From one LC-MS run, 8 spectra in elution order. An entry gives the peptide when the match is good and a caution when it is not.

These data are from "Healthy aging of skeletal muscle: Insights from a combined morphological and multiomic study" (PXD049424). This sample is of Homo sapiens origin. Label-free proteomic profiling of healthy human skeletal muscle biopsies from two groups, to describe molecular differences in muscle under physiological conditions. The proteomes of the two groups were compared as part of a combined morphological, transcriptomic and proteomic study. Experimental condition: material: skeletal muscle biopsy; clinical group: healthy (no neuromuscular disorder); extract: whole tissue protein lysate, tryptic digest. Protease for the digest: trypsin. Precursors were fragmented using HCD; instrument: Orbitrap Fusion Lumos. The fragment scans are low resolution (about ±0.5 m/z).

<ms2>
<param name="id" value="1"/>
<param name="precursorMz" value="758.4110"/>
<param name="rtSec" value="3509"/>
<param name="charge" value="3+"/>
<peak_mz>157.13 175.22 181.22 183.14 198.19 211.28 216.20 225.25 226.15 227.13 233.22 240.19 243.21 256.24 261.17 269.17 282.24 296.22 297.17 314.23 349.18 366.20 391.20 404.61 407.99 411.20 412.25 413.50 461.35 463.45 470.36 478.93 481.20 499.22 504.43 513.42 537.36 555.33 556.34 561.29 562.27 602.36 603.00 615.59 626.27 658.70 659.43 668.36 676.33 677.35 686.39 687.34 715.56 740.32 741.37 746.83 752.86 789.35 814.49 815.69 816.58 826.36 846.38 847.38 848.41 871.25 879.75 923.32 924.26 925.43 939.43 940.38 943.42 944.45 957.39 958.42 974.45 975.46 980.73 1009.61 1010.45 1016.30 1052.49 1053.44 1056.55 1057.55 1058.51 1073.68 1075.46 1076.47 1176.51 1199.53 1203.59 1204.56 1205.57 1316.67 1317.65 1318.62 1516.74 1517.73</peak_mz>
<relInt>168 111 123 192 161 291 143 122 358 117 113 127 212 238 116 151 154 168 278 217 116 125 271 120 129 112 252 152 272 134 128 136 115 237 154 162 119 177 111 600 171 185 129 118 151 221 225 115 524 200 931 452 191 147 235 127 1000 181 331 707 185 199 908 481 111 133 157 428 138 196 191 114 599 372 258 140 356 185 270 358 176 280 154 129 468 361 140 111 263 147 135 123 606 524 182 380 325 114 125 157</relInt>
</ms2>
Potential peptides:
#1 QNAN[+0.9840]SQLSILFIEKPQGGTVK	highly likely, 95%
Theoretical neutral mass: 2272.2063 Da
Intensity explained: 40%
From protein: Myosin-binding protein C, slow-type (MYBPC1, Q00872)
What each peak is: 686.39 y7, 815.69 y15²⁺, 1203.59 y11, 943.42 y9, 1204.56 y11 iso1, 1056.55 y10, 687.34 y7 iso1, 923.32 y17²⁺, 1316.67 y12, 944.45 y9 iso1, 1057.55 y10 iso1, 814.49 y8, 1317.65 y12 iso1, 1016.30 y19²⁺, 461.35 y5, 980.73 y18²⁺, 957.39 b9, 826.36 b8-H2O, 925.43 y9-H2O, 715.56 y13²⁺, 939.43 b9-H2O, 602.36 y11²⁺, 879.75 y16²⁺, 1052.49 b10-H2O, 740.32 b7-NH3, 958.42 b9 iso1, 1053.44 b10-H2O iso1, 1516.74 y14, 1199.53 b11-H2O, 668.36 y7-H2O

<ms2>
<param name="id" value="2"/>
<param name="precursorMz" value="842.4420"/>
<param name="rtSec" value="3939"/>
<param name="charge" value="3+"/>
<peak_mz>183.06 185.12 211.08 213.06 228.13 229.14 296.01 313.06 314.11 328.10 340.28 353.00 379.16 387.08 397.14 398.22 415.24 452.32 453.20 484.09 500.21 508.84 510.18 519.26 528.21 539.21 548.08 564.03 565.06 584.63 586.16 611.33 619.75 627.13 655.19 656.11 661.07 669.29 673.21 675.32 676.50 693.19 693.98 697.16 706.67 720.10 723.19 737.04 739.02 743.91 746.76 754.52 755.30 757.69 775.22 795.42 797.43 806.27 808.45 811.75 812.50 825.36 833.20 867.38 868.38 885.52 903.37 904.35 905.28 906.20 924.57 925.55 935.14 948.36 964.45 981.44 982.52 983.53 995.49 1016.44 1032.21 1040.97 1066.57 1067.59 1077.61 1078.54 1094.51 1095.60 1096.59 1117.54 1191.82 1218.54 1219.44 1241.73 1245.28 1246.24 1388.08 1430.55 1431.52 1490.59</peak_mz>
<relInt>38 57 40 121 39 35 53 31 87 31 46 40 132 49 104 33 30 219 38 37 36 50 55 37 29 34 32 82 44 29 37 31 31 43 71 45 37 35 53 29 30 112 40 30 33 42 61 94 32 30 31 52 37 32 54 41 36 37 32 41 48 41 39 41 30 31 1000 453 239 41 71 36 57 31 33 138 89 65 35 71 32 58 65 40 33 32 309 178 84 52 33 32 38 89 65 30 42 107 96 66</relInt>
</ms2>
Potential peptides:
#1 VKAEN[+0.9840]IVGLGLPDTTIPIEC[+57.0215]QEK	about even, 40%
#2 none of these	about even, 60%
What each peak is: 903.37 y7, 904.35 y7 iso1, 452.32 y7²⁺, 981.44 b19²⁺, 693.19 y5, 1430.55 y12, 1431.52 y12 iso1, 564.03 y4, 1016.44 y8, 1117.54 y9, 387.08 y3-NH3, 211.08 b2-NH3, 228.13 b2, 806.27 y6, 964.45 b10-H2O, 1077.61 b11-H2O, 1218.54 y10

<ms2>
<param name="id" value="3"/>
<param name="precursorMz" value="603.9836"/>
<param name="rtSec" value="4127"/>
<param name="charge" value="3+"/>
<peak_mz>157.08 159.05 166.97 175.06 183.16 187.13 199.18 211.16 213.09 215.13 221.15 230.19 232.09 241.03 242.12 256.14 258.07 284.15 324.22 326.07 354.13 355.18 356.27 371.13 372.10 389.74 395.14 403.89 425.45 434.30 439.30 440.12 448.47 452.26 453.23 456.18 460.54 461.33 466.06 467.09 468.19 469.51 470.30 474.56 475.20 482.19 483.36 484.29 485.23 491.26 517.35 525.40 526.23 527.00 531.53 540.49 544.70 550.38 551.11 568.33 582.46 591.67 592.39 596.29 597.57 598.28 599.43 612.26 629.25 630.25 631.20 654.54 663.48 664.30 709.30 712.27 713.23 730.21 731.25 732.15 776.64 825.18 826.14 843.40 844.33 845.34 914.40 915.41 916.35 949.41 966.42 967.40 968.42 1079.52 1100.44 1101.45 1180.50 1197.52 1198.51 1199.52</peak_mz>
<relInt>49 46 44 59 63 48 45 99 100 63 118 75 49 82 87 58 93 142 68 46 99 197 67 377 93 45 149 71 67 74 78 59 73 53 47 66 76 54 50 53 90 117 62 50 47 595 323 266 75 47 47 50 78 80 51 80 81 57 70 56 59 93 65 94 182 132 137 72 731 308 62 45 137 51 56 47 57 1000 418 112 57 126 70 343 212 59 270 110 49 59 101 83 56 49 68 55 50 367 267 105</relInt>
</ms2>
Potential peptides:
#1 C[+57.0215]PLLKPWALTFSYGR at M+1	more likely than not, 80%
#2 none of these	less likely, 20%
What each peak is: 730.21 y6, 629.25 y5, 482.19 y4, 731.25 y6 iso1, 371.13 b3, 1197.52 y10, 843.40 y7, 630.25 y5 iso1, 914.40 y8, 1198.51 y10 iso1, 844.33 y7 iso1, 355.18 b6²⁺, 597.57 prec-H2O³⁺, 395.14 y3, 663.48 y11²⁺, 599.43 y10²⁺, 825.18 y14²⁺, 915.41 y8 iso1, 966.42 b8, 372.10 b3 iso1, 258.07 b2, 1100.44 y9, 175.06 y1, 713.23 y6-NH3, 709.30 b6, 1101.45 y9 iso1, 1079.52 b9, 157.08 y1-H2O, 232.09 y2, 712.27 y6-H2O, 159.05 immonium W

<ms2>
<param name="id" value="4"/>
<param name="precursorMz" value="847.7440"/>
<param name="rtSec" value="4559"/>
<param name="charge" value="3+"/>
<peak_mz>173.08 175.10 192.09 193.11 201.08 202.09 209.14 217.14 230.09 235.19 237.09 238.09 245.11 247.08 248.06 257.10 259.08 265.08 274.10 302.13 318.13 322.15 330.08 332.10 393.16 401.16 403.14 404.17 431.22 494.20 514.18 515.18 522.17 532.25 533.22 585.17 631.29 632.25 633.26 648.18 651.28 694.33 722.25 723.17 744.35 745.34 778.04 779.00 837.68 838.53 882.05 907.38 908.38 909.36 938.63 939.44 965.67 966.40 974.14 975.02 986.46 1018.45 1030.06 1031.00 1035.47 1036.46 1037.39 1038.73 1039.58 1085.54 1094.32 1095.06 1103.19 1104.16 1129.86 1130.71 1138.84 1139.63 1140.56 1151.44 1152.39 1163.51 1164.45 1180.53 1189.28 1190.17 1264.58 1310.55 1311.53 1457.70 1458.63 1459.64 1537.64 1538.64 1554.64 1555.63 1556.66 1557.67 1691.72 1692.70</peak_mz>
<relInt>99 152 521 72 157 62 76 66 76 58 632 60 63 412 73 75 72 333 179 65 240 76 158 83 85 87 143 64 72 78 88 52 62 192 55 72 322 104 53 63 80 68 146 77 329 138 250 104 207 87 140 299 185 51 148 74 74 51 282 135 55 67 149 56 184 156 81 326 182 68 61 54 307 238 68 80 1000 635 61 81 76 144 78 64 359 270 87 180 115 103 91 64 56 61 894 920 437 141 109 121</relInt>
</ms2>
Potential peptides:
#1 YTAEEALAHPFFQQYLVEEVR at M+1	more likely than not, 75%
#2 none of these	less likely, 25%
What each peak is: 1138.84 y19²⁺, 1555.63 y12 iso1, 1554.64 y12, 237.09 a2, 247.08 b2-H2O, 1189.28 y20²⁺, 265.08 b2, 744.35 y6, 1038.73 y17²⁺, 631.29 y5, 1103.19 y18²⁺, 907.38 y7, 974.14 y16²⁺, 778.04 y12²⁺, 318.13 b3-H2O, 532.25 y4, 908.38 y7 iso1, 1035.47 y8, 1310.55 y10, 274.10 y2, 175.10 y1, 938.63 y15²⁺, 1163.51 y9, 403.14 y3, 882.05 y14²⁺, 745.34 y6 iso1, 1692.70 y13 iso1, 1311.53 y10 iso1, 1691.72 y13, 632.25 y5 iso1, 1457.70 y11, 1458.63 y11 iso1, 514.18 y4-H2O, 1164.45 y9 iso1, 257.10 y2-NH3, 1018.45 y8-NH3, 986.46 b9

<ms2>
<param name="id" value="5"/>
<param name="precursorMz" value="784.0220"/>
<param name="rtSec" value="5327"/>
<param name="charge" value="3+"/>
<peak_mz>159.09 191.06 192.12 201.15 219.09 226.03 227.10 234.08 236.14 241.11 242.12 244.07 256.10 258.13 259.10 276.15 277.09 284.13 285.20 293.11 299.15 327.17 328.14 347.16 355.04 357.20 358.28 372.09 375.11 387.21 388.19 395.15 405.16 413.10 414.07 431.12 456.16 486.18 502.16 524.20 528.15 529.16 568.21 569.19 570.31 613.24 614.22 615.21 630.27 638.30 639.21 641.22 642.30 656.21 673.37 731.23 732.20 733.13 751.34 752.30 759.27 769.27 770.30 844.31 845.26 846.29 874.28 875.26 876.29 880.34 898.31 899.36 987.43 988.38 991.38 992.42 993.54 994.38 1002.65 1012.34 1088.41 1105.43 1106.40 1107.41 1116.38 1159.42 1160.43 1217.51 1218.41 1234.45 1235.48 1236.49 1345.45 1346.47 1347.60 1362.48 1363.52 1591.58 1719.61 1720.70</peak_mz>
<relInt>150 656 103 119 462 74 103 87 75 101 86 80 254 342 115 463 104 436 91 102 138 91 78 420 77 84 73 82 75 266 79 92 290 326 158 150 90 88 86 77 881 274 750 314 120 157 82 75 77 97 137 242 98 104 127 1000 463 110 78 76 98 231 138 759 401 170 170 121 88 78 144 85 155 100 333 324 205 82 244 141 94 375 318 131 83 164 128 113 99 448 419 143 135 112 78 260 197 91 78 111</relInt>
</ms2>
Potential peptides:
#1 AFQPWEDIQEN[+0.9840]FLYYEEK	more likely than not, 70%
#2 AFQPWEDIQ[+0.9840]ENFLYYEEK	less likely, 25%
From protein: C->U-editing enzyme APOBEC-2 (APOBEC2, Q9Y235)
What each peak is (best match): 731.23 y5, 844.31 y6, 568.21 y4, 191.06 a2, 732.20 y5 iso1, 276.15 y2, 219.09 b2, 347.16 b3, 845.26 y6 iso1, 258.13 y2-H2O, 991.38 y7, 1106.40 y8, 569.19 y4 iso1, 405.16 y3, 387.21 y3-H2O, 1002.65 y15²⁺, 874.28 b7, 613.24 b5-NH3, 987.43 b8, 159.09 immonium W, 1107.41 y8 iso1, 673.37 y10-H2O²⁺, 875.26 b7 iso1, 201.15 b2-H2O, 1217.51 y9-H2O, 1720.70 y13, 988.38 b8 iso1, 1218.41 y9-H2O iso1, 759.27 b6, 1088.41 y8-H2O, 1591.58 y12, 614.22 b5-NH3 iso1, 630.27 b5

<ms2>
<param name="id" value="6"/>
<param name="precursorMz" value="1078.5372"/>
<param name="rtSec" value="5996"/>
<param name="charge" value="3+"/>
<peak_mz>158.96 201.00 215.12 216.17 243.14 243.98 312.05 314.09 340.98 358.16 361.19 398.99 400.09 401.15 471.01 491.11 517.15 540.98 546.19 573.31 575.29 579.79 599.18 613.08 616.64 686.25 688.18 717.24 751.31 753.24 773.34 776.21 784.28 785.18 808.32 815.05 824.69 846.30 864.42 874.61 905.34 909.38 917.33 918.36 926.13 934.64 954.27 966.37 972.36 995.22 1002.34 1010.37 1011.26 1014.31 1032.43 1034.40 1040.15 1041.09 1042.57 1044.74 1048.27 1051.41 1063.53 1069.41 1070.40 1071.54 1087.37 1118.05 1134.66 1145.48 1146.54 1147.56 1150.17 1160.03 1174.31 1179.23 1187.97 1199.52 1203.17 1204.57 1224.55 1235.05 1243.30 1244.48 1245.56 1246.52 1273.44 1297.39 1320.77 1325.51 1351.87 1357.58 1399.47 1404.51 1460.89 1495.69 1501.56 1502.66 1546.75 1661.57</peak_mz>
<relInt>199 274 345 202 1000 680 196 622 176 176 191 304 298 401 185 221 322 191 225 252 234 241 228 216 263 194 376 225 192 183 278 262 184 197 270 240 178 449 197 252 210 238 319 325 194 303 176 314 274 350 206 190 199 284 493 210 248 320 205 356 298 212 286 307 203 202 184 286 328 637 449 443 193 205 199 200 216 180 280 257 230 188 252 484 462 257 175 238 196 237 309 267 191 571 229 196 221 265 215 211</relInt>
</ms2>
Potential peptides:
#1 IEALSQMDILFHSSDGMLVLDAETVC[+57.0215]LPK at M+1	highly likely, 90%
#2 IEALSQ[+0.9840]MDILFHSSDGMLVLDAETVC[+57.0215]LPK	less likely, 5%
Theoretical neutral mass: 3231.5866 Da
Intensity explained: 30%
From protein: Gamma-sarcoglycan (SGCG, Q13326)
What each peak is (best match): 243.14 b2, 1145.48 y10, 314.09 b3, 1032.43 y9, 1244.48 y11, 1245.56 y11 iso1, 846.30 y7, 1146.54 y10 iso1, 1044.74 b19²⁺, 995.22 b18²⁺, 215.12 a2, 918.36 y17²⁺, 517.15 y4, 917.33 y8, 773.34 b7 or y14²⁺, 1357.58 y12, 573.31 y10²⁺, 874.61 y16²⁺, 599.18 y5-NH3, 717.24 y6, 1495.69 y27²⁺ or b27²⁺

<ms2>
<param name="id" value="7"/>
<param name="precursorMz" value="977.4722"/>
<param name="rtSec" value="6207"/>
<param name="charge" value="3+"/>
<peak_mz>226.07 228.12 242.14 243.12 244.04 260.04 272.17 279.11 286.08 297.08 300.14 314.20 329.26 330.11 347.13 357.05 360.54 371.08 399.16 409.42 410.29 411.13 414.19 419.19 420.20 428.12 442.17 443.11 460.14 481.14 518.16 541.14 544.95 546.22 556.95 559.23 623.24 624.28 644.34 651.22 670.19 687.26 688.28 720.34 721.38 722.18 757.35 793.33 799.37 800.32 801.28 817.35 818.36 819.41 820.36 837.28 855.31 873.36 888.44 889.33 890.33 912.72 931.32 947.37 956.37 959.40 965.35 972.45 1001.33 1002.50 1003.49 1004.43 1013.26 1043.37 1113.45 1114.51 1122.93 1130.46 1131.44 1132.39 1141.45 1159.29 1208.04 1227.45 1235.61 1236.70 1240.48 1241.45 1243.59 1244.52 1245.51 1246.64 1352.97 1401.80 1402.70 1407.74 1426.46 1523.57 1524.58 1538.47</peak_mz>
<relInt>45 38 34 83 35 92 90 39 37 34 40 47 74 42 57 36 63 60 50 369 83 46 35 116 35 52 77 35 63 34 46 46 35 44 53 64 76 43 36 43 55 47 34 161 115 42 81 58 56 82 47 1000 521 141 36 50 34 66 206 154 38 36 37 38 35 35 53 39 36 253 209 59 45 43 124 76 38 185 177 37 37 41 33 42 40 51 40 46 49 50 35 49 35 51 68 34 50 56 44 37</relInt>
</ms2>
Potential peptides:
#1 MQSLVQWGLDSYDYLQNAPPGFFPR at M+1	more likely than not, 75%
#2 MQSLVQWGLDSYDYLQN[+0.9840]APPGFFPR	less likely, 10%
#3 MQSLVQWGLDSYDYLQ[+0.9840]NAPPGFFPR	less likely, 5%
From protein: MICOS complex subunit MIC26 (APOO, Q9BUR5)
What each peak is (best match): 817.35 y7, 818.36 y7 iso1, 409.42 y7²⁺, 1002.50 y9, 888.44 y8, 1130.46 y10, 720.34 y6, 419.19 y3, 260.04 b2, 272.17 y2, 243.12 b2-NH3, 800.32 y7-NH3, 442.17 b4-H2O, 623.24 y5, 873.36 b7, 559.23 b5, 460.14 b4, 347.13 b3, 1523.57 b13, 799.37 y7-H2O, 1243.59 y11, 687.26 b6, 801.28 y7-NH3 iso1, 1524.58 b13 iso1, 1235.61 y21²⁺, 1141.45 b10-NH3, 420.20 y3 iso1

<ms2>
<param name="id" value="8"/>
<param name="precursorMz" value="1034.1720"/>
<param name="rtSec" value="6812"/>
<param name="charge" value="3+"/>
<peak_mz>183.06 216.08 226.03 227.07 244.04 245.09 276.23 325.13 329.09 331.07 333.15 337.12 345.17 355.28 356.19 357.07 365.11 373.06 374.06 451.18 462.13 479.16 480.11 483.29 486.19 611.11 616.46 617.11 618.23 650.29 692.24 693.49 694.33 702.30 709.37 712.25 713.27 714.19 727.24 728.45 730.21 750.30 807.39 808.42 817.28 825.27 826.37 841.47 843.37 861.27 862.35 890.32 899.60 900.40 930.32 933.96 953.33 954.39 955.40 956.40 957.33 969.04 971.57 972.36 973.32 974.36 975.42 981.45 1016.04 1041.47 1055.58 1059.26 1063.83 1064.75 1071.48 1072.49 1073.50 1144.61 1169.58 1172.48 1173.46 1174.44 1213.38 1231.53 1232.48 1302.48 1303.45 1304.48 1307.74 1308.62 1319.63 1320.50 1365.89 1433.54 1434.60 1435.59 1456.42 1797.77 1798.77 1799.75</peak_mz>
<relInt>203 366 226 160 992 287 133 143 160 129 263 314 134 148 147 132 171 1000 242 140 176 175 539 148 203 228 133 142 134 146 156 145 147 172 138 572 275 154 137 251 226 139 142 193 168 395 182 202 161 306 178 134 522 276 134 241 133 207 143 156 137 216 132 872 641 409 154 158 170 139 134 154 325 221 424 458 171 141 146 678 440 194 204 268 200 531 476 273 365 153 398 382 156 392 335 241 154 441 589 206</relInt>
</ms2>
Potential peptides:
#1 NEEIDEMIKEAPGPINFTVFLTMFGEK at M+1	more likely than not, 80%
#2 NEEIDEMIKEAPGPIN[+0.9840]FTVFLTMFGEK	less likely, 5%
From protein: Myosin regulatory light chain 2, ventricular/cardiac muscle isoform (MYL2, P10916)
What each peak is (best match): 373.06 b3, 244.04 b2, 972.36 y8, 1172.48 y10, 973.32 y8 iso1, 1798.77 y16 iso1, 712.25 y6, 480.11 y4, 1302.48 b11, 899.60 y16²⁺, 1303.45 b11 iso1, 1797.77 y16, 1173.46 y10 iso1, 1071.48 y9, 1319.63 y11, 825.27 y7, 1433.54 y12, 1320.50 y11 iso1, 216.08 a2, 1307.74 y23²⁺, 1434.60 y12 iso1, 1063.83 y19²⁺, 861.27 b7, 713.27 y6 iso1, 1231.53 b10, 333.15 y3, 374.06 b3 iso1, 611.11 y5, 226.03 b2-H2O, 730.21 b6, 954.39 y8-H2O, 1213.38 b10-H2O, 486.19 b4, 1232.48 b10 iso1, 826.37 y7 iso1, 862.35 b7 iso1, 462.13 y4-H2O, 1456.42 b13, 1055.58 b19-H2O²⁺, 616.46 b10²⁺